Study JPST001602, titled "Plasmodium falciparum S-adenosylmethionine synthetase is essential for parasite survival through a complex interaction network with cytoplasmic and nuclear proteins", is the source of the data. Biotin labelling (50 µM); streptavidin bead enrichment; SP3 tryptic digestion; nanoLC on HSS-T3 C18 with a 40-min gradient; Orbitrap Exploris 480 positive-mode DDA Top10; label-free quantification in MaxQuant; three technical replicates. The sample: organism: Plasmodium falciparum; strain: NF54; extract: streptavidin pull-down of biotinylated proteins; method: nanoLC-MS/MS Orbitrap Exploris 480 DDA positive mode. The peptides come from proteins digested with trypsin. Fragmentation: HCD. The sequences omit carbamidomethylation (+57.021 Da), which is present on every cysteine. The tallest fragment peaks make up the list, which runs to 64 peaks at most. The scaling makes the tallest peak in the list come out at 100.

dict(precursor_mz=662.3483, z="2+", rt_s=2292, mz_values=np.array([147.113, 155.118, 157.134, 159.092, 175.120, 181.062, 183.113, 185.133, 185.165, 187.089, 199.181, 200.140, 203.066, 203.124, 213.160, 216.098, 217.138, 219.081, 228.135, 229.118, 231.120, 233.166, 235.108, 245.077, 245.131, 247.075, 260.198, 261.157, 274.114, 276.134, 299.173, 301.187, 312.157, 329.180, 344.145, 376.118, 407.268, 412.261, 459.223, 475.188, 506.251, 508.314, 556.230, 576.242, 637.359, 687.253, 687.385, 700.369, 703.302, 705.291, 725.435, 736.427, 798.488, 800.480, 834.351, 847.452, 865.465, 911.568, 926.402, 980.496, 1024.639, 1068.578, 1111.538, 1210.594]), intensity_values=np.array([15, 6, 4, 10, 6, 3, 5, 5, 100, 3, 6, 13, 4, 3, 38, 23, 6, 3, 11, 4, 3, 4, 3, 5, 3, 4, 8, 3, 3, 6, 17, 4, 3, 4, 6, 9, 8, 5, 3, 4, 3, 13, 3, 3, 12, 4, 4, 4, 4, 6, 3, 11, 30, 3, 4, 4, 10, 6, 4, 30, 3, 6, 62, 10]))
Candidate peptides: {"LVMDEVETFLK": 0.99}
Mods: none; Chemical formula: C60H98N12O19S; Theoretical neutral mass: 1322.6792 Da; Precursor error: +2.2 ppm; Bonds covered: 10 of 10; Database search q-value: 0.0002; Measured neutral mass: 1322.682 Da
Labelled peaks: 147.113 (y1+) | 260.198 (y2+) | 407.268 (y3+) | 508.314 (y4+) | 637.359 (y5+) | 736.427 (y6+) | 865.465 (y7+) | 980.496 (y8+) | 1111.538 (y9+) | 1210.594 (y10+) | 213.160 (b2+) | 459.223 (b4+) | 847.452 (y7-H2O+) | 185.165 (a2+) | 219.081 (int. MD-CO) | 229.118 (int. EV) | 245.077 (int. DE) | 247.075 (int. MD) | 344.145 (int. DEV) | 376.118 (int. MDE) | 475.188 (int. VMDE)